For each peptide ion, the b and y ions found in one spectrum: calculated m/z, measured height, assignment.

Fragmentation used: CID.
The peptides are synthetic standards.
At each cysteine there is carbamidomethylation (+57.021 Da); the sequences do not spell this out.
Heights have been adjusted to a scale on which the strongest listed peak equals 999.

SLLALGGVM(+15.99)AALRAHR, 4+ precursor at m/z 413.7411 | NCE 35
156.593	20	y2++
175.119	20	y1+
201.123	90	b2+
270.162	10	y4++
314.207	70	b3+
326.704	20	y5++
347.531	30	y9+++
362.222	20	y6++
366.538	50	y10+++
383.215	10	y3+
385.245	200	b4+
397.741	60	y7++
471.259	190	y8++
484.614	999	y14+++
498.329	20	b5+
520.793	10	y9++
522.308	20	y15+++
549.303	40	y10++
555.350	20	b6+
577.814	140	y11++
612.372	50	b7+
634.356	110	y12++
635.371	30	b13++
669.875	30	y13++

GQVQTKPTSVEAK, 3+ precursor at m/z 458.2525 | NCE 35
186.087	170	b2+
218.150	50	y2+
285.156	90	b3+
321.682	80	b6++
366.200	170	y7++
413.214	30	b4+
430.248	40	y8++
480.772	90	y9++
514.262	30	b5+
533.293	20	y5+
544.801	380	y10++
578.304	40	b11++
594.335	999	y11++
634.341	20	y6+
642.357	50	b6+
731.393	120	y7+

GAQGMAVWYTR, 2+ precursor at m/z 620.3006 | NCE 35
257.124	50	b3+
276.167	190	y2+
314.146	50	b4+
439.230	559	y3+
445.186	240	b5+
516.224	320	b6+
556.271	589	y9++
591.790	20	y10++
625.309	999	y4+
724.378	659	y5+
795.415	769	y6+
801.371	440	b8+
926.455	170	y7+
964.435	250	b9+
983.477	519	y8+
1065.482	110	b10+
1111.535	10	y9+

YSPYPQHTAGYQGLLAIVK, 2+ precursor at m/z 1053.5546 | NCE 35
348.155	10	b3+
359.265	40	y3+
430.302	60	y4+
502.811	20	y9++
511.219	30	b4+
531.321	110	y10++
543.386	80	y5+
551.751	20	b10++
566.840	20	y11++
608.271	20	b5+
617.364	30	y12++
633.283	20	b11++
656.471	20	y6+
685.893	130	y13++
697.312	40	b12++
713.492	90	y7+
725.823	50	b13++
736.330	60	b6+
749.922	50	y14++
782.365	70	b14++
798.449	589	y15++
838.907	80	b15++
841.551	100	y8+
873.389	90	b7+
874.426	130	b16++
879.981	110	y16++
928.507	999	y17++
930.968	90	b17++
972.023	190	y18++
974.437	460	b8+
980.502	150	b18++
1004.614	120	y9+
1045.474	280	b9+
1061.635	110	y10+
1102.495	40	b10+
1132.672	200	y11+
1233.720	240	y12+
1265.559	80	b11+
1370.779	140	y13+
1393.617	70	b12+
1450.639	30	b13+
1498.838	60	y14+
1563.723	250	b14+
1595.890	180	y15+
1676.807	60	b15+
1747.844	50	b16+
1758.954	20	y16+
1856.006	20	y17+
1860.928	40	b17+
1959.996	10	b18+

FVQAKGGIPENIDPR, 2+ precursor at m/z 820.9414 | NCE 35
272.172	579	y2+
375.203	50	b3+
446.240	60	b4+
574.335	30	b5+
614.326	30	y5+
631.356	20	b6+
688.378	30	b7+
697.873	20	y13++
747.407	10	y14++
801.462	240	b8+
840.421	280	y7+
953.505	20	y8+
1010.527	50	y9+
1027.557	20	b10+
1067.548	270	y10+
1195.643	40	y11+
1254.684	20	b12+
1266.680	20	y12+
1369.711	999	b13+

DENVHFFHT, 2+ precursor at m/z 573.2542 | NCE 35
245.077	119	b2+
257.124	95	y2+
344.664	36	y5++
359.120	250	b3+
371.661	24	b6++
404.193	107	y3+
445.196	12	b7++
451.219	333	y7++
458.188	143	b4+
513.725	999	b8++
515.741	345	y8++
551.261	464	y4+
595.247	238	b5+
688.320	583	y5+
742.315	155	b6+
787.389	107	y6+
889.384	226	b7+
901.432	95	y7+
1026.443	48	b8+

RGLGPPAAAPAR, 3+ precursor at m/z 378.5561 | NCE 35
172.108	170	y3++
175.119	10	y1+
207.627	90	y4++
241.148	300	b5++
243.145	150	y5++
246.156	40	y2+
289.674	669	b6++
325.193	799	b7++
327.214	220	b3+
343.209	999	y3+
360.711	669	b8++
384.235	300	b4+
396.230	699	b9++
404.227	10	y9++
414.246	500	y4+
481.288	170	b5+
485.283	659	y5+
556.320	230	y6+
649.378	260	b7+
653.373	180	y7+
720.415	140	b8+
791.452	30	b9+

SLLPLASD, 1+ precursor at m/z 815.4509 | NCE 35
292.114	10	y3+
411.260	20	b4+
502.251	999	y5+
524.344	60	b5+
595.381	440	b6+
615.335	150	y6+
682.413	180	b7+

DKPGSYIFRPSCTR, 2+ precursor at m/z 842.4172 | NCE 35
620.282	20	y5+
720.856	70	y12++
776.383	80	y6+
784.904	999	y13++

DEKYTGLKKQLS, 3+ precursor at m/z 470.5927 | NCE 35
245.077	125	b2+
387.248	62	y7++
437.771	125	y8++
519.303	500	y9++
532.293	125	b9++
583.351	999	y10++
596.322	250	b10++
603.382	125	y5+
647.872	125	y11++
652.864	375	b11++
694.304	125	b6+